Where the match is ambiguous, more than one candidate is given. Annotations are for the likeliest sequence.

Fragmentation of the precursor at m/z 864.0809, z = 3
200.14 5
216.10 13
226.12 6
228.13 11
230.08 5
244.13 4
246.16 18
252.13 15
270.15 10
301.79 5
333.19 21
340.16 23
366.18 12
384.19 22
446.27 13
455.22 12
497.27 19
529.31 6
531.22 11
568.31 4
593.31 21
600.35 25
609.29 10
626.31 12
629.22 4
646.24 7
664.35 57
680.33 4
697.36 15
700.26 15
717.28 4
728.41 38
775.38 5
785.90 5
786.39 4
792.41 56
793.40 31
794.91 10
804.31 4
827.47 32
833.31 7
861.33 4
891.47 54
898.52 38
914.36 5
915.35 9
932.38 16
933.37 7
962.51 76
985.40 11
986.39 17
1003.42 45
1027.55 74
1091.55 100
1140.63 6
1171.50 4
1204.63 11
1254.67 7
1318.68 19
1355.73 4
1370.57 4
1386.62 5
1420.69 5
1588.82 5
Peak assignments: 246.16 is y2 +AR, 333.19 is y3 +S, 446.27 is y4 +L, 593.31 is y5 +M(ox), 664.35 is y6 +A, 792.41 is y7 +Q, 891.47 is y8 +V, 962.51 is y9 +A, 1091.55 is y10 +E, 1204.63 is y11 +I, 1318.68 is y12 +N, 531.22 is b5, 646.24 is b6 +D, 717.28 is b7 +A, 804.31 is b8 +S, 861.33 is b9 +G, 932.38 is b10 +A, 1003.42 is b11 +A, 1171.50 is b13 +PA, 1386.62 is b15 +TN, 529.31 is y5-CH4SO, 600.35 is y6-CH4SO, 728.41 is y7-CH4SO, 775.38 is y7-NH3, 827.47 is y8-CH4SO, 1027.55 is y10-CH4SO, 1254.67 is y12-CH4SO, 1355.73 is y13-CH4SO, 785.90 is y15-NH3^2+, 629.22 is b6-NH3, 700.26 is b7-NH3, 914.36 is b10-H2O, 915.35 is b10-NH3, 985.40 is b11-H2O, 986.39 is b11-NH3, 200.14 is int NI-CO, 216.10 is int TN, 228.13 is int NI, 230.08 is int DN, 252.13 is int PAT-H2O, 270.15 is int PAT, 384.19 is int PATN, 497.27 is int PATNI, 626.31 is int PATNIE
Sequences that fit:
- AVDNMDASGAAPATNIEAVQAM(ox)LSAR (99%)
Elemental formula: C105H176N32O40S2
Monoisotopic mass: 2589.2163 Da
Precursor error: +1.8 ppm
Intensity explained: 81%
Bond coverage: 19 of 25
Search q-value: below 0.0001
Organism: Sordaria macrospora
Precursor neutral mass: 2589.221 Da

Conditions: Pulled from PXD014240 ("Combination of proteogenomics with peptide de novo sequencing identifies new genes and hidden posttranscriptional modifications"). The origin of the sample is Sordaria macrospora. Experimental condition: strain: R19027 (wild type); genotype: wild type; genome: PRJNA391581; material: mycelium; time: 7 days; medium: BMM liquid medium; method: trypsin digestion, pH 8. Digest: trypsin.